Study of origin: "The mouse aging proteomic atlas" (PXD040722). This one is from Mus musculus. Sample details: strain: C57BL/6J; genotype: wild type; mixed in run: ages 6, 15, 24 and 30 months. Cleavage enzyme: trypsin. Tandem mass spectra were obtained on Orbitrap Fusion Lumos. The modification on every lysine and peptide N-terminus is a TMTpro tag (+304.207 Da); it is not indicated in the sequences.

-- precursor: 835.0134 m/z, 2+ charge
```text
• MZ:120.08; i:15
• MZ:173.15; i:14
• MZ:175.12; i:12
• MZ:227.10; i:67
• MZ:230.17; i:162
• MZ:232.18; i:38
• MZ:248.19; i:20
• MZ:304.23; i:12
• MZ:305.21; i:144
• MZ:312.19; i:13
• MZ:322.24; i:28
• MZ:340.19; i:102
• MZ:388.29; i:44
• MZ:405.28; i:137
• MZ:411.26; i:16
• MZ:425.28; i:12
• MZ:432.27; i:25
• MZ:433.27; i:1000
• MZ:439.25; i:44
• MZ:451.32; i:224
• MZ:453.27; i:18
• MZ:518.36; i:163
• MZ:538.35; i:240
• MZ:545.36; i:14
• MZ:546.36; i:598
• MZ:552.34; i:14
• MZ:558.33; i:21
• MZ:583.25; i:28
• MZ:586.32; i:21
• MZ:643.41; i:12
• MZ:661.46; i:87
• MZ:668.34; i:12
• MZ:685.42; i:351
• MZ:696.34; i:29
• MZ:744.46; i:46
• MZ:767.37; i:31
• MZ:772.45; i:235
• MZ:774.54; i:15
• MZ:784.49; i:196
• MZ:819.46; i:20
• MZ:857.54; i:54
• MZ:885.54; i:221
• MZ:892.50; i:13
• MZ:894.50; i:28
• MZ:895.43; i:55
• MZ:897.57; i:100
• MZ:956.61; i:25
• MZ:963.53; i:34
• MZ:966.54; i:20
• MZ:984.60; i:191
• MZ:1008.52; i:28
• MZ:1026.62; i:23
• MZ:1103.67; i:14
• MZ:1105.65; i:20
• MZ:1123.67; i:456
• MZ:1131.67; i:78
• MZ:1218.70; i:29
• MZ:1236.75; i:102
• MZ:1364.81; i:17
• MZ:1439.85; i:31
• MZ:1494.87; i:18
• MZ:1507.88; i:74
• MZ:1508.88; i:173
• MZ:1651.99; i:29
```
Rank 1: QLPEIVFSK, 0.99
Modifications: only the fixed ones
Cleavages seen: 8 of 8
Species: Mus musculus
Observed mass: 1668.012 Da
Residues the ladder does not order: none
Peak annotations:
* 451.32 = y1
* 538.35 = y2
* 685.42 = y3
* 784.49 = y4
* 897.57 = y5
* 1026.62 = y6
* 1123.67 = y7
* 1236.75 = y8
* 433.27 = b1
* 546.36 = b2
* 643.41 = b3
* 772.45 = b4
* 885.54 = b5
* 984.60 = b6
* 1131.67 = b7
* 1218.70 = b8
* 1105.65 = y7-H2O
* 405.28 = a1
* 518.36 = a2
* 744.46 = a4
* 857.54 = a5
* 956.61 = a6
* 1103.67 = a7
* 227.10 = internal PE
* 340.19 = internal LPE
* 439.25 = internal PEIV
* 453.27 = internal LPEI
* 586.32 = internal PEIVF
* 120.08 = Imm-F
* 305.21 = tag ion